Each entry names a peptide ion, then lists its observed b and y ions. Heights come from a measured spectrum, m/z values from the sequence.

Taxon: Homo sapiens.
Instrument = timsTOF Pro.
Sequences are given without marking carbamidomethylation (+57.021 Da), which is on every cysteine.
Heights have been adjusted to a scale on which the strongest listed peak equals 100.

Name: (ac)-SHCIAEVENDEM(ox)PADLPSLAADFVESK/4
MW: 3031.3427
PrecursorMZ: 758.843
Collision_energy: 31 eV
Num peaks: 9
363.187 97 y3
462.256 51 y4
490.258 96 y9^2+
609.324 100 y5
724.351 88 y6
795.388 65 y7
866.425 81 y8
968.414 79 b8
1212.520 54 b22^2+

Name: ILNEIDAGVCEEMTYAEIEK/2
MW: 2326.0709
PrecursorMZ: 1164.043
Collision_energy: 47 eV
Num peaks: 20
276.155 44 y2
341.218 81 b3
389.239 55 y3
470.261 49 b4
518.282 47 y4
583.345 71 b5
589.319 89 y5
698.372 100 b6
752.383 69 y6
769.409 94 b7
826.430 41 b8
853.430 47 y7
925.499 50 b9
984.471 74 y8
1085.530 28 b10
1113.513 41 y9
1242.556 59 y10
1343.615 20 b12
1402.587 56 y11
1558.676 69 y13

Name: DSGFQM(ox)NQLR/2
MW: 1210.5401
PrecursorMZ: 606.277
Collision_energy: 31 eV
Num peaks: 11
288.203 49 y2
407.156 57 b4
416.262 49 y3
530.305 22 y4
535.215 49 b5
677.340 65 y5
682.250 10 b6
805.398 100 y6
952.467 61 y7
1009.488 38 y8
1037.436 26 b9

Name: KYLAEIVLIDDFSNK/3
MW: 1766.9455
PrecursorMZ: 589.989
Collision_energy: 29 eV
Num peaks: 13
261.156 89 y2
348.188 79 y3
476.287 100 b4
495.256 78 y4
605.329 97 b5
610.283 93 y5
718.413 57 b6
725.310 51 y6
817.482 56 b7
838.394 73 y7
930.566 45 b8
951.478 41 y8
1050.547 40 y9

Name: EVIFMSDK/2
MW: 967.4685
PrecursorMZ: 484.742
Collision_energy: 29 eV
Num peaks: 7
262.140 58 y2
349.172 100 y3
480.212 88 y4
620.311 98 b5
627.281 94 y5
740.365 76 y6
839.433 11 y7

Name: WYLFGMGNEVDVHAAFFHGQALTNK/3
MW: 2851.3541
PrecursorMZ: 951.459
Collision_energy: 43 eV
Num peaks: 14
350.150 100 b2
362.203 78 y3
463.234 44 b3
475.287 60 y4
731.405 73 y7
868.464 76 y8
942.474 86 y17^2+
1028.006 78 y19^2+
1122.037 88 y21^2+
1154.026 82 b20^2+
1195.571 66 y22^2+
1252.113 47 y23^2+
1296.610 89 b23^2+
1312.567 19 b11

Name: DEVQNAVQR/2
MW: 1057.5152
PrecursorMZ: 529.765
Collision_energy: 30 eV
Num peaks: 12
245.077 22 b2
303.178 5 y2
344.145 10 b3
402.246 21 y3
472.204 7 b4
473.283 24 y4
586.247 7 b5
587.326 81 y5
657.284 8 b6
715.385 100 y6
814.453 27 y7
943.496 3 y8

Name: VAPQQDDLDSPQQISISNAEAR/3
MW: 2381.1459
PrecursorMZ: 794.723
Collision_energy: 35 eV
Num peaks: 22
375.199 42 y3
446.236 23 y4
480.759 64 y9^2+
524.283 42 b5
560.279 92 y5
639.310 21 b6
647.311 74 y6
657.344 80 y12^2+
700.860 58 y13^2+
754.337 18 b7
758.374 57 y14^2+
760.395 33 y7
847.427 100 y8
867.421 30 b8
960.511 31 y9
982.448 33 b9
1069.480 20 b10
1088.569 16 y10
1106.527 45 y20^2+
1216.628 20 y11
1294.591 61 b12
1422.650 29 b13

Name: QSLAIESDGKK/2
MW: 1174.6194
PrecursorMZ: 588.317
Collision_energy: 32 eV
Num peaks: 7
329.182 27 b3
534.288 88 y5
663.331 55 y6
776.415 62 y7
847.452 86 y8
960.536 100 y9
1047.568 80 y10